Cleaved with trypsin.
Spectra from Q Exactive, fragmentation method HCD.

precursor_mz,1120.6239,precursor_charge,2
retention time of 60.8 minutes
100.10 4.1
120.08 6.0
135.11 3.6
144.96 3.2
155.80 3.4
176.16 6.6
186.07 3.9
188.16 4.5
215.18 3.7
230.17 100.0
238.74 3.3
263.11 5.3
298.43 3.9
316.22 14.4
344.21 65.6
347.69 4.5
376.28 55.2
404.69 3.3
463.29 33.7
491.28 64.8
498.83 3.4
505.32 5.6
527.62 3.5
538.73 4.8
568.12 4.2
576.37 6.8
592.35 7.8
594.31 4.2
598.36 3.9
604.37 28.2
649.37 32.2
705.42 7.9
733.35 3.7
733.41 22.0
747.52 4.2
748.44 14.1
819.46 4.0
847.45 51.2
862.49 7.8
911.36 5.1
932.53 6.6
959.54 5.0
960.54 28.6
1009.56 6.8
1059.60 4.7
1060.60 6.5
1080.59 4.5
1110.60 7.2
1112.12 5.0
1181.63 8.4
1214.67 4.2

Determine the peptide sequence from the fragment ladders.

The precursor, m/z 1120.6239 with charge state 2+, has neutral mass 2239.233 Da.

y ladder, read from the C-terminal end, beginning with water plus a proton (19.018):
y1 376.28: +357.26 = K(+229.16)
y2 505.32: +129.04 = E
y3 592.35: +87.03 = S
y4 649.37: +57.02 = G
y5 748.44: +99.07 = V
y6 862.49: +114.05 = N
y7 1009.56: +147.07 = F
y8 1080.59: +71.03 = A
y9 1181.63: +101.04 = T
From the final y ion to the whole peptide (MH+): 1058.61 = residues not identified by this step

b ions read from the N-terminal end; the starting point is a proton (1.007):
b1 344.21: +343.20 = N with the terminal +229.16
b2 491.28: +147.07 = F
b3 604.37: +113.09 = L/I
b4 733.41: +129.04 = E
b5 847.45: +114.04 = N
b6 960.54: +113.09 = L/I
b7 1059.60: +99.06 = V

With a calculated mass of 2239.225 Da, [TMT6plex]-NFLENLVTAFNVGSEK[TMT6plex] is the matched peptide. These steps cannot tell L from I.

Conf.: firm
Peaks accounted for:
120.08	immonium F
230.17	cleaved tag
316.22	a1
344.21	b1
376.28	y1
463.29	a2
491.28	b2
505.32	y2
576.37	a3
592.35	y3
604.37	b3
649.37	y4
705.42	a4
733.41	b4
748.44	y5
819.46	a5
847.45	b5
862.49	y6
960.54	b6
1009.56	y7
1059.60	b7
1080.59	y8
1181.63	y9
1214.67	b9-NH3